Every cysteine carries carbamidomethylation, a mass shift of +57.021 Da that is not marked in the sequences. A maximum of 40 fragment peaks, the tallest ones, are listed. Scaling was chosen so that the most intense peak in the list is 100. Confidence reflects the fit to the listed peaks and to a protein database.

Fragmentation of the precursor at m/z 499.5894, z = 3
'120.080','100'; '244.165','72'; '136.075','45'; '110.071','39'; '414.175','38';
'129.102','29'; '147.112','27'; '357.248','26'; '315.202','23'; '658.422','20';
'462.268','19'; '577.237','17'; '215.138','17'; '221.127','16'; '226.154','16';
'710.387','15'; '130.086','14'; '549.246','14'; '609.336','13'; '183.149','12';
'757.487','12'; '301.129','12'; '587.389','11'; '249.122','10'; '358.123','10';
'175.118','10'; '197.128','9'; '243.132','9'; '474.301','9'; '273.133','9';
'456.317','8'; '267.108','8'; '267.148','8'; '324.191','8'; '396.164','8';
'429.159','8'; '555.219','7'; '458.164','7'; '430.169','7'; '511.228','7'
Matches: {"FEHYPLTFFAPK": "99%"}
Modifications: none; Theoretical neutral mass: 1495.7500 Da; Precursor mass error: -2.4 ppm; Share of listed intensity explained: 75%; Bond coverage: 8 of 11; Protein: GPR158/179 extracellular domain-containing protein (MEDL_33437, A0A8S3SHR1); Position in protein: 665-676; Measured neutral mass: 1495.746 Da
Annotated peaks:
110.071: H immonium
120.080: F immonium
129.102: y1-H2O
130.086: y1-NH3
136.075: Y immonium
147.112: y1
197.128: int LT-H2O
215.138: int LT
226.154: y2-H2O
244.165: y2
249.122: a2
267.108: int EH
273.133: int HY-CO
301.129: int HY
315.202: y3
396.164: b3-H2O
414.175: b3
430.169: int EHY
462.268: y4
549.246: a4
577.237: b4
609.336: y5
710.387: y6

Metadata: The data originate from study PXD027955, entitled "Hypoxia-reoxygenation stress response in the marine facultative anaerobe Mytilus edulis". Species sampled: Mytilus edulis. Sample details: material: digestive gland mitochondria; extract: phosphoprotein enrichment; treatment: normoxic control. Protease used: trypsin. The instrument used was Q Exactive.